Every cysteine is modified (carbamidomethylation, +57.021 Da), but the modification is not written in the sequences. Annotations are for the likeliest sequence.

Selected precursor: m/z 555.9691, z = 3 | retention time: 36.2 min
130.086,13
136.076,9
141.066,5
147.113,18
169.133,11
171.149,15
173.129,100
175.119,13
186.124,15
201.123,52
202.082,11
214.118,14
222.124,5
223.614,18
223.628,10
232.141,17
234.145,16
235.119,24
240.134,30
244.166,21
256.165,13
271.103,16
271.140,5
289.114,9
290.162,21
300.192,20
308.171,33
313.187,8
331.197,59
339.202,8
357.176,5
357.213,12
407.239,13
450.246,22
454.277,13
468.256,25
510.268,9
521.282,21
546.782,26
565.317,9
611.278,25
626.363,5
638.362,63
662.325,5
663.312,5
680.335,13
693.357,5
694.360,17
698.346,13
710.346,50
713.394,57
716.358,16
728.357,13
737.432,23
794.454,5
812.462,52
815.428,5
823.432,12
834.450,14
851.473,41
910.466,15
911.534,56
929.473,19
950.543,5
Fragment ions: 147.113 = y1 +K | 234.145 = y2 +S | 331.197 = y3 +P | 468.256 = y4 +H | 638.362 = y6 +GI | 737.432 = y7 +V | 851.473 = y8 +N | 950.543 = y9 +V | 357.213 = b3 +EKV | 716.358 = b7 | 815.428 = b8 +V | 929.473 = b9 +N | 130.086 = y1-NH3 | 313.187 = y3-H2O | 450.246 = y4-H2O | 834.450 = y8-NH3 | 240.134 = b2-H2O | 339.202 = b3-H2O | 510.268 = b5-H2O | 698.346 = b7-H2O | 271.140 = int. VNG | 308.171 = int. GIH | 407.239 = int. VGIH
Putative peptide: EKVNGSTVNVGIHPSK 0.99
Chemical formula: C71H120N22O24; Mass error: +0.5 ppm; Share of listed intensity explained: 36%; Bonds covered: 9 of 15; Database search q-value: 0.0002; Observed mass: 1664.885 Da

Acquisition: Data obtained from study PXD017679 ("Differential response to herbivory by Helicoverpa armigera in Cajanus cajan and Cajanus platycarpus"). Species of origin: Cajanus cajan. Recorded for this sample: material: leaf. For digestion, trypsin was used. Instrument: Q Exactive HF.